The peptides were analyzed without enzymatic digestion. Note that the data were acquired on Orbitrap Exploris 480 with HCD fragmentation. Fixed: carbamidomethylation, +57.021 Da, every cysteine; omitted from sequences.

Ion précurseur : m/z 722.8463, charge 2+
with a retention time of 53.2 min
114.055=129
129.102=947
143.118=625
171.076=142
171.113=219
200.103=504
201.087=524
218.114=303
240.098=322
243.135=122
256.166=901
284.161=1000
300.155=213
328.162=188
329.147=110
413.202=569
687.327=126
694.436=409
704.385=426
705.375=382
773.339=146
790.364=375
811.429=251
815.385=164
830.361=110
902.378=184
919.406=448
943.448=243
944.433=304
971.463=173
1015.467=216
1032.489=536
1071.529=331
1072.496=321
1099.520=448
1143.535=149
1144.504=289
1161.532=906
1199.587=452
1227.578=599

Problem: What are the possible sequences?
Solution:
1. (ac)-AGIELERCQQQA | 0.99

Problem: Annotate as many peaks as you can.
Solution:
* 284.161 = b3
* 1161.532 = y9
* 256.166 = a3
* 143.118 = int. GI-CO
* 1227.578 = b10
* 413.202 = b4
* 1032.489 = y8
* 201.087 = y2-NH3
* 200.103 = y2-H2O
* 1199.587 = a10
* 1099.520 = b9
* 919.406 = y7
* 790.364 = y6
* 1071.529 = a9
* 218.114 = y2
* 1144.504 = y9-NH3
* 811.429 = b7
* 171.113 = int. GI
* 1015.467 = y8-NH3
* 300.155 = int. GIE
* 328.162 = y3-H2O
* 902.378 = y7-NH3
* 971.463 = b8
* 773.339 = y6-NH3
* 171.076 = b2
* 114.055 = b1
* 243.135 = int. IE
* 329.147 = y3-NH3